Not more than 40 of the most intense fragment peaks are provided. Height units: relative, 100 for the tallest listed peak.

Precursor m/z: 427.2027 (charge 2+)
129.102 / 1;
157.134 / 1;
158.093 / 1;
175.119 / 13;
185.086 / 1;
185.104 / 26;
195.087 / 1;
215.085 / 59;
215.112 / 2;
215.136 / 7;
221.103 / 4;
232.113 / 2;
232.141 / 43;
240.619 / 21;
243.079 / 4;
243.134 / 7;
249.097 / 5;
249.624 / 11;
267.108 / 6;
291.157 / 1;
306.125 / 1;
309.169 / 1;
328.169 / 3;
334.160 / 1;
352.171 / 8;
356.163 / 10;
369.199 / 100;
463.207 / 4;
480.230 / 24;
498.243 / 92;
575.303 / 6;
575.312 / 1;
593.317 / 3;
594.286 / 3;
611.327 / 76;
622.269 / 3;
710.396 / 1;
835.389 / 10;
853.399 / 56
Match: C[+39.9949]VLEHGR, fairly confident, 90%
Modifications: cyclised carbamidomethylation on C1
Share of listed intensity explained: 88%
Bonds covered: 6 of 6
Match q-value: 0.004
Measured neutral mass: 852.391 Da
Explained peaks:
369.20	y3
498.24	y4
611.33	y5
215.09	a2
853.40	precursor
232.14	y2
480.23	y4-H2O
240.62	y4-H2O 2+
175.12	y1
249.62	y4 2+
356.16	b3
352.17	y3-NH3
243.13	int LE
267.11	int EH
249.10	int EH-H2O
243.08	b2
622.27	b5
328.17	a3
593.32	y5-H2O
215.11	y2-NH3
158.09	y1-NH3
710.40	y6
195.09	int HG

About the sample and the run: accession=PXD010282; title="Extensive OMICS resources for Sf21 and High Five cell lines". The study's record names Spodoptera frugiperda and Trichoplusia ni. The digestion used trypsin. Fragment peaks have been charge-reduced to 1+ wherever their charge could be determined.